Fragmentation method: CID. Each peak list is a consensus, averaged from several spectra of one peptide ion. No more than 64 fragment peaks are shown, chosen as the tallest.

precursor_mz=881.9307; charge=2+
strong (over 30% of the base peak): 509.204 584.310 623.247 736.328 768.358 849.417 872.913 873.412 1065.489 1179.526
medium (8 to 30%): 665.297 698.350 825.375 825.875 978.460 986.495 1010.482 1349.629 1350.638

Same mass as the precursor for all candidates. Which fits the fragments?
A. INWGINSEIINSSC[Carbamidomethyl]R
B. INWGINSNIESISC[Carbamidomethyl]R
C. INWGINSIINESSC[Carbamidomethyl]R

Select A (INWGINSEIINSSC[Carbamidomethyl]R). The b and y ion matches total 12 for A, 8 for B and 9 for C.

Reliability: 99%
Assigned peaks: 509.204 [y4] | 623.247 [y5] | 736.328 [y6] | 849.417 [y7] | 978.460 [y8] | 1065.489 [y9] | 1179.526 [y10] | 1349.629 [y12] | 768.358 [y13^2] | 825.375 [y14^2] | 584.310 [b5] | 698.350 [b6] | 1010.482 [b9-17] | 872.913 [prec-18^2] | 873.412 [prec-17^2] | 825.875 [y14^2 iso1] | 1350.638 [y12 iso1]